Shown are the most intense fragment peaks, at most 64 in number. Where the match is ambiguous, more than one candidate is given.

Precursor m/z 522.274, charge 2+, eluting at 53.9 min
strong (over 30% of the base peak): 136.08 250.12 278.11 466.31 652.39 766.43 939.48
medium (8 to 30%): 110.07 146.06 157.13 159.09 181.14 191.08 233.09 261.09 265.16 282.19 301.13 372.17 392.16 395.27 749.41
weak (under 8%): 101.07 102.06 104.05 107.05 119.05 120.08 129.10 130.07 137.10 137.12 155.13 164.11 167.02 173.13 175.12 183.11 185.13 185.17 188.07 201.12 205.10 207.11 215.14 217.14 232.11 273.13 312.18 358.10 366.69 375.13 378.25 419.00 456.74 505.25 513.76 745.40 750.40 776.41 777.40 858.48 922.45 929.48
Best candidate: NYNWAITR[Label:13C(6)] [99%]
Monoisotopic mass: 1042.5292 Da; Bond coverage: 6 of 7; Source protein: Small ribosomal subunit protein mS26 (MRPS26, Q9BYN8); Protein positions: 186-193; Measured neutral mass: 1042.533 Da; Stretches of unproven order: N1-Y2
Assigned peaks: immonium Y 136.08; int(AI-CO) 157.13; immonium W 159.09; y1-NH3 164.11; y1 181.14; int(AI) 185.13; int(IT) 215.14; a2 250.12; b2-NH3 261.09; y2-NH3 265.16; int(NW-CO) 273.13; b2 278.11; y2 282.19; int(NW) 301.13; int(NWA) 372.17; b3-NH3 375.13; y3-NH3 378.25; b3 392.16; y3 395.27; y7-NH3 2+ 456.74; y4 466.31; p-NH3 2+ 513.76; y5 652.39; y6-NH3 749.41; y6 766.43

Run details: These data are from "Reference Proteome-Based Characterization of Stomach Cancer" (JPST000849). The analysed material came from Homo sapiens. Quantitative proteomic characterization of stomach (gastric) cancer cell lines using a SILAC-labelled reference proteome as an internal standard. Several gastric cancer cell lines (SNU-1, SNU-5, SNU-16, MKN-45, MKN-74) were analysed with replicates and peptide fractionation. Conditions of this sample: strain: SNU-16; material: cells; health: stomach cancer; fraction: fraction 6. enzyme=trypsin. Measured on Q Exactive (HCD).